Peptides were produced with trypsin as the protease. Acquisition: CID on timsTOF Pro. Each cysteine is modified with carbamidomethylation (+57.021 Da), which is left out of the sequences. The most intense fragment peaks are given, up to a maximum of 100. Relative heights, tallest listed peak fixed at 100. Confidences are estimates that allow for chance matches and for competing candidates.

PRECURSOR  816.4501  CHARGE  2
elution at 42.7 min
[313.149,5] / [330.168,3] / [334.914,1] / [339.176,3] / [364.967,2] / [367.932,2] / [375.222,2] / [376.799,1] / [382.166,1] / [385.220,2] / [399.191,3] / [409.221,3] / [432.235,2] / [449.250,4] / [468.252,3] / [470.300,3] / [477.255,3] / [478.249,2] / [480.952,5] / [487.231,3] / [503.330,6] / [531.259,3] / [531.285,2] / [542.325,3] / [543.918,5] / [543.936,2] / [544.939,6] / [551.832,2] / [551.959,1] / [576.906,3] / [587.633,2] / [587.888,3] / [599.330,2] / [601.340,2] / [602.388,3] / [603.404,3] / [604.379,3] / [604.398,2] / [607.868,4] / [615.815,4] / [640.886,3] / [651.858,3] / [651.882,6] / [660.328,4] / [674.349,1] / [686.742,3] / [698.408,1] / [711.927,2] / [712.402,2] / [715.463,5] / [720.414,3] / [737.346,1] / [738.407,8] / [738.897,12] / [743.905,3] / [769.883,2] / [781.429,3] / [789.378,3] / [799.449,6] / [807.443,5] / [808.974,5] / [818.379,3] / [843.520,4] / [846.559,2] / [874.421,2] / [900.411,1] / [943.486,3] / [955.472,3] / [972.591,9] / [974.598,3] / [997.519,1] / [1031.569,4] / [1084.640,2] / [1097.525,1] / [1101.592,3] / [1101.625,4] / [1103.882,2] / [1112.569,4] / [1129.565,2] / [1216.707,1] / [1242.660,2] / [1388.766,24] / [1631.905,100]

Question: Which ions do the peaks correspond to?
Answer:
| m/z | ion |
|---|---|
| 1388.77 | y12 |
| 972.59 | y8 |
| 738.41 | y13++ |
| 503.33 | y4 |
| 313.15 | b4-H2O |
| 807.44 | precursor-H2O++ |
| 715.46 | y6 |
| 660.33 | b7 |
| 1101.63 | y9 |
| 607.87 | y10++ |
| 843.52 | y7 |
| 1112.57 | b11-NH3 |
| 470.30 | internal LVKE |
| 789.38 | b8 |
| 330.17 | internal SLE |
| 602.39 | y5 |
| 1129.57 | b11 |
| 599.33 | y10-NH3++ |
| 375.22 | y3 |
| 531.29 | b6 |
| 900.41 | b9-NH3 |

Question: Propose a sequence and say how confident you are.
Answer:
1) GVSSSLEEQLVKEVK | secure, 99%

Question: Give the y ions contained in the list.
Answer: y3, y4, y5, y6, y7, y8, y9, y10, y12 and y13.

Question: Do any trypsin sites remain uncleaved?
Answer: Cleavage did not occur after K12; the total is 1.